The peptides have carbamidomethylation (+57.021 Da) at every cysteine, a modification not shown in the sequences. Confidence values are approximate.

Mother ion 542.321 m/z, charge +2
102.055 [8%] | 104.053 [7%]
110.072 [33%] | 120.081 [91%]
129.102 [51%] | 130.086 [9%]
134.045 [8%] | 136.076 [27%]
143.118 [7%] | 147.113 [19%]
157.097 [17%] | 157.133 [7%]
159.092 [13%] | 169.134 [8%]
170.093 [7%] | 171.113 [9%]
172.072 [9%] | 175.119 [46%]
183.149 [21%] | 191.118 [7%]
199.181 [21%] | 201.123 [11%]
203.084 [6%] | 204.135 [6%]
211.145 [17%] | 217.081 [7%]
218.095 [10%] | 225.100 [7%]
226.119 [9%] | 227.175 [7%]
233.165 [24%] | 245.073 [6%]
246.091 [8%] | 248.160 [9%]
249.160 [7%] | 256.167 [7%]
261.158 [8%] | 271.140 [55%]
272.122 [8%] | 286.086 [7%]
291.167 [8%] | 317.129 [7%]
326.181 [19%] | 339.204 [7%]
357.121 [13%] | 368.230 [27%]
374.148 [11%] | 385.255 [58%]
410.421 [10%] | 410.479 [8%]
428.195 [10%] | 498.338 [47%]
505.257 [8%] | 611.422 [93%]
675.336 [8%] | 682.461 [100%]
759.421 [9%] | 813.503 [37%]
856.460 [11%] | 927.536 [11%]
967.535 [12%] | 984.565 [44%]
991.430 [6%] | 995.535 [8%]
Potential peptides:
1) VGNMALLPLR - very strong, 99%
PTMs: none | Share of listed intensity explained: 59% | Bonds covered: 8 of 9 | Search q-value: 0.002 | Protein: Actin-related protein 2/3 complex subunit 3 (DPMN_010265, A0A9D4MYH8) | Cleavage: one end was not made by the enzyme
Assigned peaks: 175.119: y(1)+ +R, 385.255: y(3)+ +PL, 498.338: y(4)+ +L, 611.422: y(5)+ +L, 682.461: y(6)+ +A, 813.503: y(7)+ +M, 927.536: y(8)+ +N, 984.565: y(9)+ +G, 157.097: b(2)+ +VG, 271.140: b(3)+ +N, 368.230: y(3)-NH3+, 967.535: y(9)-NH3+, 129.102: a(2)+, 172.072: internal GN, 183.149: internal LP-CO, 199.181: internal LL-CO, 203.084: internal MA, 211.145: internal LP, 218.095: internal NM-CO, 227.175: internal LL, 246.091: internal NM, 317.129: internal NMA, 374.148: internal GNMA, 104.053: imm. M

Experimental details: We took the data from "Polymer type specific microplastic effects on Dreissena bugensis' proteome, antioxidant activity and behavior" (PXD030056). Sampled organism(s): Dreissena rostriformis bugensis. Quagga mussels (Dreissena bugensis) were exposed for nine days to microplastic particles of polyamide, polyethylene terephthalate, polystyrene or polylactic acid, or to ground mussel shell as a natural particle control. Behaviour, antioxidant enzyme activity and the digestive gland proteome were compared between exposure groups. The sample: material: digestive gland. The digestion used trypsin. Mass spectrometer: Q Exactive HF-X.